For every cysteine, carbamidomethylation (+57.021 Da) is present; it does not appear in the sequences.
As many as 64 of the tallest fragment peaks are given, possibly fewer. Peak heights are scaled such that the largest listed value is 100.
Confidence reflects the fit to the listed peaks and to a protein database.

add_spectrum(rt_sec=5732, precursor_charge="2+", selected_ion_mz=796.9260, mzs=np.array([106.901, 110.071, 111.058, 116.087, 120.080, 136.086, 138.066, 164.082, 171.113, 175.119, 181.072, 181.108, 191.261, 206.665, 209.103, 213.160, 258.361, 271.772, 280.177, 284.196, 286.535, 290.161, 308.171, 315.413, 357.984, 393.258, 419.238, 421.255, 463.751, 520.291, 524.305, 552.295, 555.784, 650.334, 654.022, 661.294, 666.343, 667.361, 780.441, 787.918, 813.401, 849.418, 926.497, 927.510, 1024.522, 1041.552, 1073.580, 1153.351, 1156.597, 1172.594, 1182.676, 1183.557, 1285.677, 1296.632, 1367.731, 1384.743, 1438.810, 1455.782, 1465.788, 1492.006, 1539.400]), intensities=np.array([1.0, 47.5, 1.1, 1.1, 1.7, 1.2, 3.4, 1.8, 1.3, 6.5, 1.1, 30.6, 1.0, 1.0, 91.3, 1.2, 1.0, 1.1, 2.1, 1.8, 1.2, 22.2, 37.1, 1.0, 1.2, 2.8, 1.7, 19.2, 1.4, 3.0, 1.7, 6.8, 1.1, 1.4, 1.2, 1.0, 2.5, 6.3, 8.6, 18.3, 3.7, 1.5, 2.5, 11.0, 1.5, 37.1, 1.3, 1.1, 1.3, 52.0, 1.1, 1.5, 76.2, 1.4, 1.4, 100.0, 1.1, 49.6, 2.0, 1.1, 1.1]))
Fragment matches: 1384.743 = y11, 209.103 = b2, 1285.677 = y10, 1172.594 = y9, 1455.782 = y12, 110.071 = imm H, 308.171 = b3, 1041.552 = y8, 181.108 = a2, 290.161 = b3-H2O, 421.255 = b4, 787.918 = prec-H2O²⁺, 927.510 = y7, 780.441 = y6, 552.295 = b5, 175.119 = y1, 667.361 = y5, 813.401 = b7, 520.291 = y4, 393.258 = a4, 926.497 = b8, 666.343 = b6, 280.177 = a3, 284.196 = internal-AVL, 120.080 = imm F, 419.238 = y3, 1024.522 = y8-NH3, 650.334 = y5-NH3, 1367.731 = y11-NH3, 463.751 = b8²⁺, 1156.597 = b10-H2O, 171.113 = internal-AV, 213.160 = internal-VL
Hits:
1. HAVLMNFLFTMLR: 0.99
Mods: none; Theoretical neutral mass: 1591.8367 Da; Bonds covered: 11 of 12; Source protein: Coatomer subunit gamma-1 (COPG1, Q9Y678); Location: 394-406; Organism: Homo sapiens; Measured neutral mass: 1591.837 Da; Residues whose order the peaks leave open: M11-L12

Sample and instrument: The origin of the sample is Homo sapiens. Proteolysis: trypsin. Fragmented using HCD.